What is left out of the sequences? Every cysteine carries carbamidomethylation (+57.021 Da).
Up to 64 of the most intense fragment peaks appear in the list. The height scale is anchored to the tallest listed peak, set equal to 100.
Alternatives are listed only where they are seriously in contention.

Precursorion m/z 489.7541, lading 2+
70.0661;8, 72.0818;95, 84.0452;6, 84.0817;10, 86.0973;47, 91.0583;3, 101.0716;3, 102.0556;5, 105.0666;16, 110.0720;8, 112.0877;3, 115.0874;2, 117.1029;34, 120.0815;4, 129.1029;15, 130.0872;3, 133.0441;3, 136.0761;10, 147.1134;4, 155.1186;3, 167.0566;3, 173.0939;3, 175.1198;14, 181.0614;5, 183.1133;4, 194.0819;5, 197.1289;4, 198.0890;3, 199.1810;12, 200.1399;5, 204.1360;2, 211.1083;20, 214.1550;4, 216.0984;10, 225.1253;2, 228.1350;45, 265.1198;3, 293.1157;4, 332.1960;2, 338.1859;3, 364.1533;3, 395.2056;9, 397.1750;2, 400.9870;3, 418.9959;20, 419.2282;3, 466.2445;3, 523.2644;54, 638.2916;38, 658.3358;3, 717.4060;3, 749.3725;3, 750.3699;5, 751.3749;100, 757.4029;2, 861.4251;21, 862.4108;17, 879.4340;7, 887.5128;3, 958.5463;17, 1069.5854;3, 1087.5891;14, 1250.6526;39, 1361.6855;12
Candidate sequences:
1. VQLDGAGYR [0.99]
Molecular formula: C42H67N13O14
Calculated monoisotopic mass: 977.4930 Da
Error: +0.6 ppm
Share of listed intensity explained: 61%
Bonds covered: 8 of 8
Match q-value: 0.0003
Protein: Transcription-repair-coupling factor (mfd, A0A7H8UIK5)
Location: 143-151
Taxon: Enterobacter cloacae
Neutral mass: 977.494 Da
Peak assignments: y7 (751.3749) | imm. V (72.0818) | y5 (523.2644) | imm. L/I (86.0973) | b2 (228.1350) | y6 (638.2916) | y8-18 (861.4251) | b2-17 (211.1083) | y8-17 (862.4108) | y1 (175.1198) | imm. Y (136.0761) | y3 (395.2056) | y8 (879.4340) | imm. Q-17 (84.0452) | a2 (200.1399) | imm. Q (101.0716) | imm. R-17 (112.0877) | y2 (338.1859) | y4 (466.2445)

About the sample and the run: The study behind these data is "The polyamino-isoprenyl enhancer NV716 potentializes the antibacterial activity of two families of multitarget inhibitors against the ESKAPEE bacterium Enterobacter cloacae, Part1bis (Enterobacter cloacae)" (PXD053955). Origin (species): Enterobacter cloacae. Conditions of this sample: strain: ATCC 23355; material: cell lysate; extract: streptavidin enrichment of click-labelled proteins. The protein sample was treated with trypsin for digestion. The mass spectrometer used for acquisition was Q Exactive Plus. Fragment m/z values are singly charged equivalents where a charge could be assigned, and as recorded otherwise.